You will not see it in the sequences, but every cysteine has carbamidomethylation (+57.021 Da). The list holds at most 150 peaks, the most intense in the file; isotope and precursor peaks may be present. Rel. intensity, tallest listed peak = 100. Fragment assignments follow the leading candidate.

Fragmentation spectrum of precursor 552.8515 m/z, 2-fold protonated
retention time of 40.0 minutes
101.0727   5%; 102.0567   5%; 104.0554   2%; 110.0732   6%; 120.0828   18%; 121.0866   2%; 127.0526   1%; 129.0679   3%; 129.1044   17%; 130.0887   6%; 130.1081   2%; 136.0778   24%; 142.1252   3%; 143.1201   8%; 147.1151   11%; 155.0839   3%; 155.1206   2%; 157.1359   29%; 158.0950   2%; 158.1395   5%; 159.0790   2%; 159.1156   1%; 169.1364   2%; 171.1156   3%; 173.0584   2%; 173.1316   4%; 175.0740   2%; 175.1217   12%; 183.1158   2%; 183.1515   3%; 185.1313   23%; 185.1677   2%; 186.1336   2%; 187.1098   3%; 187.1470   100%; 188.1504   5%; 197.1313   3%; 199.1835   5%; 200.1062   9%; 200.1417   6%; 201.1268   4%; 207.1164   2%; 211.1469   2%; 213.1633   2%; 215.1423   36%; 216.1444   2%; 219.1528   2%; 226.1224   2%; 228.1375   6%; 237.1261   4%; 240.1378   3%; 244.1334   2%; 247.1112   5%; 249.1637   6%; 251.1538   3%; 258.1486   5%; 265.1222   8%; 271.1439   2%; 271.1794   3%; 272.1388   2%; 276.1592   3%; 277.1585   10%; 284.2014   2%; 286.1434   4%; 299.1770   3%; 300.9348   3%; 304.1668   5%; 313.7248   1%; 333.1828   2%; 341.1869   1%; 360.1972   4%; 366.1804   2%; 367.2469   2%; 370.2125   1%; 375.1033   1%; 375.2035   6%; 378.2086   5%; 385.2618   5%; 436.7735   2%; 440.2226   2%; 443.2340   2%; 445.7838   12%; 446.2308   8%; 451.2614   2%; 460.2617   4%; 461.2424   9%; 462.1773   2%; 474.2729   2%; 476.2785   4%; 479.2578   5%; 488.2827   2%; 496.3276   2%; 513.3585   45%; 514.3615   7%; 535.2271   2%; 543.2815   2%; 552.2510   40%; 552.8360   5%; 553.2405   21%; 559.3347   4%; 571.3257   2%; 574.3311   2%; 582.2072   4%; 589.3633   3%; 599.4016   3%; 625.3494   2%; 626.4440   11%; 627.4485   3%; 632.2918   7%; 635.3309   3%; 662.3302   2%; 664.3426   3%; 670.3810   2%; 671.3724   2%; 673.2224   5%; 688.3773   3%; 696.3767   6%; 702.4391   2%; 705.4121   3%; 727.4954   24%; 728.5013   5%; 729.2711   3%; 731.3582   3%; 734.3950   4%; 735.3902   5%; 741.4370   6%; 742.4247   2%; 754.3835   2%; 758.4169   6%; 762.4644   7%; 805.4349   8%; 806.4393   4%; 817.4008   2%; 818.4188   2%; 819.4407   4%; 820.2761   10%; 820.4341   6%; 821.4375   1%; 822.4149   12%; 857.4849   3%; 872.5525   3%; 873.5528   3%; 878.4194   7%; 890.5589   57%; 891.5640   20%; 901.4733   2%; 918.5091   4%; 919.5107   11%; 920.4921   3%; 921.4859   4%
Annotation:
m/z 147.1151: y(1)
m/z 513.3585: y(4)
m/z 626.4440: y(5)
m/z 313.7248: y(5) 2+
m/z 727.4954: y(6)
m/z 890.5589: y(7)
m/z 445.7838: y(7) 2+
m/z 215.1423: b(2)
m/z 378.2086: b(3)
m/z 479.2578: b(4)
m/z 129.1044: y(1)-H2O
m/z 130.0887: y(1)-NH3
m/z 496.3276: y(4)-NH3
m/z 872.5525: y(7)-H2O
m/z 436.7735: y(7)-H2O 2+
m/z 197.1313: b(2)-H2O
m/z 360.1972: b(3)-H2O
m/z 461.2424: b(4)-H2O
m/z 574.3311: b(5)-H2O
m/z 187.1470: a(2)
m/z 451.2614: a(4)
m/z 183.1515: internal-IP-CO
m/z 211.1469: internal-IP
m/z 237.1261: internal-YT-CO
m/z 247.1112: internal-YT-H2O
m/z 249.1637: internal-IY-CO
m/z 265.1222: internal-YT
m/z 277.1585: internal-IY
m/z 136.0778: imm. Y
m/z 130.1081: y(1)-H2O isotope
m/z 188.1504: a(2) isotope
m/z 216.1444: b(2) isotope
m/z 514.3615: y(4) isotope
m/z 627.4485: y(5) isotope
m/z 728.5013: y(6) isotope
m/z 873.5528: y(7)-H2O isotope
m/z 891.5640: y(7) isotope
Putative peptide: TIYTIPIRK 99%
Mods: none | Theoretical neutral mass: 1103.6703 Da | Precursor error: +16.4 ppm | Matched intensity: 47% | Bond coverage: 5 of 8 | Precursor neutral mass: 1103.688 Da

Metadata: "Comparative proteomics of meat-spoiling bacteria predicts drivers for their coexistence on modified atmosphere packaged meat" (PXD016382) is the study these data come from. The protease here was trypsin. For these measurements the instrument was Q Exactive HF-X and fragmentation was done by HCD.